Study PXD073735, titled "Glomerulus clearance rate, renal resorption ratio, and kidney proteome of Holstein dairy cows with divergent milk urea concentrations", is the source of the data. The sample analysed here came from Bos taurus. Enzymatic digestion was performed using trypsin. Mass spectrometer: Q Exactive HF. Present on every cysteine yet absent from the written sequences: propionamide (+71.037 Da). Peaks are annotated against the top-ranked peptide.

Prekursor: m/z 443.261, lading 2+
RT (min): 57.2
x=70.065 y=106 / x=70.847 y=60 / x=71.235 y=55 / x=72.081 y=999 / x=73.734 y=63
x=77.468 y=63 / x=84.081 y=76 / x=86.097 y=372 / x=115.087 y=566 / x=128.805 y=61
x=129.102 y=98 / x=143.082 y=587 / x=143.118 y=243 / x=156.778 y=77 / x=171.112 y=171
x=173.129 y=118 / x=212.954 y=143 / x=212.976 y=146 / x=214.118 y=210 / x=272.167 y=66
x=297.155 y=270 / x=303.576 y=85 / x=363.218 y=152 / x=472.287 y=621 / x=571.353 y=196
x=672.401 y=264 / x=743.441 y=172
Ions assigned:
m/z 272.167: y2 +PR
m/z 472.287: y4 +TV
m/z 672.401: y6 +LS
m/z 743.441: y7 +A
m/z 143.082: b2 +AA
m/z 214.118: b3 +A
m/z 363.218: y7-H2O++
m/z 115.087: a2
m/z 70.065: immonium P
m/z 72.081: immonium V
m/z 86.097: immonium L/I
Shortlist:
* AAALSTVPR | 99%
Elemental formula: C38H68N12O12 | Theoretical neutral mass: 884.5080 Da | Share of listed intensity explained: 68% | Cleavages seen: 4 of 8 | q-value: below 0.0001 | Protein: pre-mRNA 3' end processing protein WDR33 (WDR33, A0AAA9SEM8) | Location: 942-950 | Taxon: Bos taurus | Precursor neutral mass: 884.507 Da